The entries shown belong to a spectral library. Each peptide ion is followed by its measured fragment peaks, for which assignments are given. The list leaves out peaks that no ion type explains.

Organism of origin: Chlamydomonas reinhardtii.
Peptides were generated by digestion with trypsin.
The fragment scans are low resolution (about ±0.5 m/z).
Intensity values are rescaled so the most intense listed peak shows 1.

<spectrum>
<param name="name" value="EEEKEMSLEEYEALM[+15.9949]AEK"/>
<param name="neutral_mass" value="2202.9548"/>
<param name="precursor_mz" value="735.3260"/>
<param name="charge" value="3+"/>
<mz>494.29 607.25 618.03 678.24 679.35 699.47 799.51 807.51 929.61 1029.62</mz>
<intensity>0.49 0.69 0.28 0.76 0.24 0.50 0.30 0.58 0.50 1.00</intensity>
<annotation>"y4" "y5" "b10++" "y6" "y6 isotope" "b11++" "b13++" "y7" "b15++" "b17++"</annotation>
</spectrum>
Assignment confidence: 0.99

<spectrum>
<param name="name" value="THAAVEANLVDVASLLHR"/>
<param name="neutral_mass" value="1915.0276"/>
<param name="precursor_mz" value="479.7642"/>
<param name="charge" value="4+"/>
<mz>340.82 381.20 382.21 397.98 413.08 454.47 455.73 462.27 463.29 505.51 562.07 609.35 619.12 654.35 680.37 681.42 794.39</mz>
<intensity>0.10 0.08 0.02 0.14 0.11 0.32 0.38 0.04 0.01 1.00 0.27 0.12 0.42 0.11 0.05 0.02 0.10</intensity>
<annotation>"b7++" "b4" "b4 isotope" "b8++" "y11+++" "b9++" "y8++" "b5-H2O" "b5-H2O isotope" "y9++" "y10++" "b6" "y11++" "y12++" "b7" "b7 isotope" "b8"</annotation>
</spectrum>
Assignment confidence: 0.99

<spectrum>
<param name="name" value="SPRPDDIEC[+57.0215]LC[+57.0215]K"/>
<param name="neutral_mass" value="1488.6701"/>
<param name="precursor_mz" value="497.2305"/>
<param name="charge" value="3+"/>
<mz>147.05 290.79 307.22 334.80 341.25 355.35 391.35 411.84 420.25 446.87 455.90 535.95 553.33 580.31 581.29 592.38 668.37 669.35 672.29 691.33 709.33 710.30 781.41 782.37 822.40 910.42 911.46</mz>
<intensity>0.03 0.21 0.19 0.30 0.03 0.25 0.58 0.18 0.26 0.19 1.00 0.29 0.04 0.87 0.24 0.19 0.68 0.20 0.21 0.13 0.96 0.33 0.37 0.14 0.03 0.09 0.04</intensity>
<annotation>"y1" "y4++" "y2" "b6++" "b3" "y5++" "b7++" "y6++" "y3" "b8-H2O++" "b8++" "b9++" "b5" "y4" "y4 isotope" "b10++" "b6" "b6 isotope" "b11++" "y5-H2O" "y5" "y5 isotope" "b7" "b7 isotope" "y6" "b8" "b8 isotope"</annotation>
</spectrum>
Assignment confidence: 0.99